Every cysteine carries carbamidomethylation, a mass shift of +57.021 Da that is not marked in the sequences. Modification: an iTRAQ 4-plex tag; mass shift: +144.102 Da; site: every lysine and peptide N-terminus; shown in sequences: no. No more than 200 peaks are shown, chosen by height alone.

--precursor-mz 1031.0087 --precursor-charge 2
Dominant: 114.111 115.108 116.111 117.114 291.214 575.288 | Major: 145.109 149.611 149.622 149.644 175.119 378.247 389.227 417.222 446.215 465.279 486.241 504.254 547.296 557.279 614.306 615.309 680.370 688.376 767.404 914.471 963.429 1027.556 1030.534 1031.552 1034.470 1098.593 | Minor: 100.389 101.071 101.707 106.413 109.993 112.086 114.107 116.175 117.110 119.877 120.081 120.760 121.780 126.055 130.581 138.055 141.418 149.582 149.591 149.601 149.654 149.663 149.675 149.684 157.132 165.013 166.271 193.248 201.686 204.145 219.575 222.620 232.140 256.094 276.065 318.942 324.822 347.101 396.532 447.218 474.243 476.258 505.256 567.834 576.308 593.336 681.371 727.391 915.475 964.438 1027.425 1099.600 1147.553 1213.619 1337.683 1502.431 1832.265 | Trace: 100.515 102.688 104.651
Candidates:
  SGQSALCDALFSSQSSK, probability 99%
Mods: only the fixed ones; Calculated mass: 2060.0088 Da; Error: -2.9 ppm; Share of listed intensity explained: 69%; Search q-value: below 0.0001; Organism: Mus musculus; Neutral mass: 2060.003 Da; Residues the ladder does not order: G2-Q3
Identified fragments: 114.11: tag reporter, 116.11: tag reporter, 117.11: tag reporter, 115.11: tag reporter, 575.29: b5, 291.21: y1, 557.28: b5-H2O, 465.28: y3, 417.22: b3, 767.40: y6, 486.24: b4-H2O, 389.23: a3, 504.25: b4, 914.47: y7, 145.11: whole tag, 688.38: b6, 680.37: y5, 1034.47: b9, 963.43: b8, 1098.59: y9, 378.25: y2, 547.30: a5, 1027.56: y8, 347.10: internal CDA, 593.34: y4, 576.31: y4-NH3, 505.26: b4 M+1, 476.26: a4, 232.14: b1, 915.48: y7 M+1, 1147.55: b10, 1213.62: y10, 681.37: y5 M+1, 1099.60: y9 M+1, 964.44: b8 M+1, 276.07: internal CD, 114.11: tag reporter, 117.11: tag reporter, 204.15: a1, 101.07: immonium Q, 120.08: immonium F

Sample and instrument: The analysed material came from Mus musculus. Conditions of this sample: material: sperm; itraq mix: Cmtm4 knockout and wild type. Proteolytic enzyme: trypsin. Instrument | Q Exactive.